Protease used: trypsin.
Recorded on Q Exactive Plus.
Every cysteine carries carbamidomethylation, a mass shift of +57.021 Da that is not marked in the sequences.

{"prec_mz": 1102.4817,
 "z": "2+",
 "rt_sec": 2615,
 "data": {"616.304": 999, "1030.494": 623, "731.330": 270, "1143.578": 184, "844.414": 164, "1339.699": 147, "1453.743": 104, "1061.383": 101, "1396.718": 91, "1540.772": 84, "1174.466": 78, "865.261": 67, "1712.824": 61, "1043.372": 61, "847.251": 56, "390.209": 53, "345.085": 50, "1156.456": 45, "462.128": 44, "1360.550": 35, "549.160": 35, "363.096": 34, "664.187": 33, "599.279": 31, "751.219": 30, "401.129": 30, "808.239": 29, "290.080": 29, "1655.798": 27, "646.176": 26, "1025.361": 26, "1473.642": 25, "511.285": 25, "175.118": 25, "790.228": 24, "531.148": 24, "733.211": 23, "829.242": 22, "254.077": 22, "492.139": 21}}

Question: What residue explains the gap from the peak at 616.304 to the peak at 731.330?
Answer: The gap amounts to 115.026; the matching residue is aspartate (D) at residue mass 115.027.

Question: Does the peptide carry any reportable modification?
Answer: Modifications to report: none.

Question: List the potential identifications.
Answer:
1) DSCEGDSGGPVIWLDPETNR [0.99]

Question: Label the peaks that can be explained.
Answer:
616.304,y5
1030.494,y8
731.330,y6
1143.578,y9
844.414,y7
1339.699,y11
1453.743,y13
1061.383,b11
1396.718,y12
1540.772,y14
1174.466,b12
865.261,b9
1712.824,y16
1043.372,b11-H2O
847.251,b9-H2O
390.209,y3
345.085,b3-H2O
1156.456,b12-H2O
462.128,internal CEGD
1360.550,b13
549.160,b5
363.096,b3
664.187,b6
599.279,y5-NH3
751.219,b7
808.239,b8
290.080,internal CE
1655.798,y15
646.176,b6-H2O
1473.642,b14
175.118,y1
790.228,b8-H2O
531.148,b5-H2O
733.211,b7-H2O
492.139,b4